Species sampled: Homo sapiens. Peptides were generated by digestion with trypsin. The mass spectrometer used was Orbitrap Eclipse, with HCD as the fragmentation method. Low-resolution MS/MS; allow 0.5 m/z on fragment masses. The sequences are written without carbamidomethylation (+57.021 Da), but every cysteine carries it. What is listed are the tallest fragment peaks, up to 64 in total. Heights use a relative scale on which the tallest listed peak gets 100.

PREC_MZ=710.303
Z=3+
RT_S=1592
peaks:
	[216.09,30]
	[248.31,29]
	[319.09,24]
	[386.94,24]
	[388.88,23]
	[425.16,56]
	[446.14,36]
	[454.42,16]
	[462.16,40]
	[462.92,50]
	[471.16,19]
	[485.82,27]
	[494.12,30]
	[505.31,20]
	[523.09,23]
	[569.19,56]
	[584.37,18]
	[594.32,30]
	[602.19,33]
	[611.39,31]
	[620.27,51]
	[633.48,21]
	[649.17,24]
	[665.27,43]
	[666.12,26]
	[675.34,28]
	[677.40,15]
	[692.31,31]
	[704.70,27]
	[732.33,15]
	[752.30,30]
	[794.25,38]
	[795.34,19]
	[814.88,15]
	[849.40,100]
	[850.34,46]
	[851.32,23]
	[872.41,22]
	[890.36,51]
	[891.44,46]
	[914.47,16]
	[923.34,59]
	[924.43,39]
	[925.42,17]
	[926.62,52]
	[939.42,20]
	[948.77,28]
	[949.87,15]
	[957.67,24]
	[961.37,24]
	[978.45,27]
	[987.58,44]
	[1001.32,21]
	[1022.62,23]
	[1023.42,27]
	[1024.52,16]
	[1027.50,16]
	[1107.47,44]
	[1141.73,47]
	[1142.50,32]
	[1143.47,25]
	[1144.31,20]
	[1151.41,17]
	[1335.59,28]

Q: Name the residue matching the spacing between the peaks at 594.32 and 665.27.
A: The gap is 70.95, which matches alanine (A), residue mass 71.04.

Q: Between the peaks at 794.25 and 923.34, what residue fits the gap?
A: A gap of 129.09 fits glutamate (E), residue mass 129.04.

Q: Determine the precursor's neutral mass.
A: 2127.887 Da, which is the difference m/z − 1.00728 multiplied by 3.

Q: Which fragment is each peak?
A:
y(8)++: 425.16
b(8)++: 462.16
b(5): 569.19
y(5): 594.32
b(6)-NH3: 649.17
y(6): 665.27
y(13)++: 732.33
y(7): 752.30
b(7): 794.25
b(7) isotope: 795.34
y(8): 849.40
y(8) isotope: 850.34
b(8): 923.34
b(8) isotope: 924.43
y(9)-NH3: 961.37
y(9): 978.45
y(10): 1107.47
b(10): 1151.41
y(12): 1335.59

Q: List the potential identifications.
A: EGHMNPQEVEEPSACADTK [99%]

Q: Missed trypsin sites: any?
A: None.

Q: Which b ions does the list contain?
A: b5, b7, b8 and b10.

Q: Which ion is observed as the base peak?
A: The identity of the m/z 849.40 peak is y(8): the last 8 residues (PSACADTK), charge 1+.

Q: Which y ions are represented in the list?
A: y5, y6, y7, y8, y9, y10, y12 and y13.